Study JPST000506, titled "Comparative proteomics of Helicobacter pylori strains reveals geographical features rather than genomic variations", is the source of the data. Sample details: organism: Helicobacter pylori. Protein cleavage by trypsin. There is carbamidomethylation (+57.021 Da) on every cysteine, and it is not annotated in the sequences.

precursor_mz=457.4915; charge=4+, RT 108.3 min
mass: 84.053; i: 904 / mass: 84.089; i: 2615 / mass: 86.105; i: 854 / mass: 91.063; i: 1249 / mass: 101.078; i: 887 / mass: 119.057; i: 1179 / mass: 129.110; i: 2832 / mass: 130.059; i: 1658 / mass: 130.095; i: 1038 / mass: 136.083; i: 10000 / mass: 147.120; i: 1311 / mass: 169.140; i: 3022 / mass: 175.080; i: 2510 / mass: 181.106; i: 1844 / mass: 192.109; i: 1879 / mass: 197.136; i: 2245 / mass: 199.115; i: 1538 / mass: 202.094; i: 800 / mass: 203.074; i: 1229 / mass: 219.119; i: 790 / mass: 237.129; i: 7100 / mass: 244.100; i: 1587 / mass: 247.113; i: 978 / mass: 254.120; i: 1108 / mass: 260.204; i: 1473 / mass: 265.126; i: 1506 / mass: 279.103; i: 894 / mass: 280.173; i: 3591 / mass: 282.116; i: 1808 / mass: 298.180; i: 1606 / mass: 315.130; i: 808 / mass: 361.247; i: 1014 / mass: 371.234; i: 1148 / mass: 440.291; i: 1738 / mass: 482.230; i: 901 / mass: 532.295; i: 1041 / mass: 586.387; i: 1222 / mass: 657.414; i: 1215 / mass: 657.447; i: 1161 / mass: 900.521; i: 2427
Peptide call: DSPVTYTYDQAKPTIK (confidence 0.90)
PTMs: none
Molecular formula: C82H127N19O28
Theoretical neutral mass: 1825.9098 Da
Mass error: +14.8 ppm
Intensity explained: 11%
Bonds covered: 4 of 15
Measured neutral mass: 1825.937 Da
Order not fixed by the main ion series: D1-T7, D9-A11, K12-P13, T14-K16
Peak labels: {"361.247": "y3 +TIK", "586.387": "y5 +KP", "900.521": "y8 +DQA", "532.295": "y9 2+ +Y", "440.291": "y4-H2O", "482.230": "b5-H2O"}